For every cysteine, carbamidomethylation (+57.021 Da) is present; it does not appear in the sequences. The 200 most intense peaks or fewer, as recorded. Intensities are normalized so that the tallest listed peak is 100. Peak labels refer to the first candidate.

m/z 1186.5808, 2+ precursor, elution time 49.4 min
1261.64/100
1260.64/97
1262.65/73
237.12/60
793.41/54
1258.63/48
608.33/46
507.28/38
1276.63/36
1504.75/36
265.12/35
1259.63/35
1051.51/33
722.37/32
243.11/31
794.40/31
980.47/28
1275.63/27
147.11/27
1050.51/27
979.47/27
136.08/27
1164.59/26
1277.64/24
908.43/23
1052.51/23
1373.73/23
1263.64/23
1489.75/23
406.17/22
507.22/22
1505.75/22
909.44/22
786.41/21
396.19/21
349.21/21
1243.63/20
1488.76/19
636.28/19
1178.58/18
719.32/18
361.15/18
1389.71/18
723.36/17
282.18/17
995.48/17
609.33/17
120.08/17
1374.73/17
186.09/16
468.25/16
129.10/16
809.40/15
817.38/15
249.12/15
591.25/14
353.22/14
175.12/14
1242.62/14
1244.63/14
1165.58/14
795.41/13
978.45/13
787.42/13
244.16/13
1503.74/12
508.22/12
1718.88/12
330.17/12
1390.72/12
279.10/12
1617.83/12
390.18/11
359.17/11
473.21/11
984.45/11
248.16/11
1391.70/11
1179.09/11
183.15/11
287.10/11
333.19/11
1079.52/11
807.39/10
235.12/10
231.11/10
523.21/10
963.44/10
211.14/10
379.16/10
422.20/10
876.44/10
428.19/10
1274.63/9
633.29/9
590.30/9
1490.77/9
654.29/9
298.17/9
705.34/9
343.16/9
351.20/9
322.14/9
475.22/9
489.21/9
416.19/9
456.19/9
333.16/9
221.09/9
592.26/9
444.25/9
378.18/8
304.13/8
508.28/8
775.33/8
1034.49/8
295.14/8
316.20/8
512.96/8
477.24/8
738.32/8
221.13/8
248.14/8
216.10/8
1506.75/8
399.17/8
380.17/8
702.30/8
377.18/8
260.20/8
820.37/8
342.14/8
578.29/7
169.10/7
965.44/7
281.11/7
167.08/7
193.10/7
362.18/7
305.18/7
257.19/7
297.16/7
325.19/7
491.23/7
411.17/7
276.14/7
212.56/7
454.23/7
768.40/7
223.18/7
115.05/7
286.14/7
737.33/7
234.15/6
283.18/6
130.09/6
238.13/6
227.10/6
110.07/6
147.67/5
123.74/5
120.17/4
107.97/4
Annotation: 147.11 y1, 248.16 y2, 349.21 y3, 507.28 y5, 608.33 y6, 722.37 y7, 793.41 y8, 908.43 y9, 979.47 y10, 1050.51 y11, 1276.63 y13, 1389.71 y14, 1504.75 y15, 1617.83 y16, 1718.88 y17, 265.12 b2, 322.14 b3, 379.16 b4, 507.22 b5, 654.29 b6, 129.10 y1-18, 130.09 y1-17, 705.34 y7-17, 1258.63 y13-18, 304.13 b3-18, 361.15 b4-18, 489.21 b5-18, 636.28 b6-18, 737.33 b7-18, 965.44 b9-18, 237.12 a2, 243.11 int GGQ, 298.17 int P(+15.99)LA, 330.17 int TID, 333.16 int GQF, 359.17 int QFT-18, 377.18 int QFT, 390.18 int GGQF, 406.17 int YGGQ, 477.24 int FTID, 120.08 immonium F, 136.08 immonium Y, 238.13 a2 iso1, 508.22 b5 iso1, 508.28 y5 iso1, 609.33 y6 iso1, 723.36 y7 iso1, 794.40 y8 iso1, 795.41 y8 iso2, 909.44 y9 iso1, 980.47 y10 iso1, 1051.51 y11 iso1, 1052.51 y11 iso2, 1259.63 y13-18 iso1, 1277.64 y13 iso1, 1390.72 y14 iso1, 1505.75 y15 iso1, 1506.75 y15 iso2
Best candidate: TYGGQFTIDLP(+15.99)LAADANTGTTTK
Confidence: moderate
Measured neutral mass: 2371.147 Da

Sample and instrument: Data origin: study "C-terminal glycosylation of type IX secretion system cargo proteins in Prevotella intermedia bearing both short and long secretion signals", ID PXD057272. Taxon: Prevotella intermedia ATCC 25611 = DSM 20706. Sample details: strain: ATCC 25611; medium: brain-heart infusion and tryptic soy broth with hemin, vitamin K and cysteine; time: 24 h growth. Peptides were generated by digestion with trypsin. The experiment used Orbitrap Fusion Lumos as its mass spectrometer.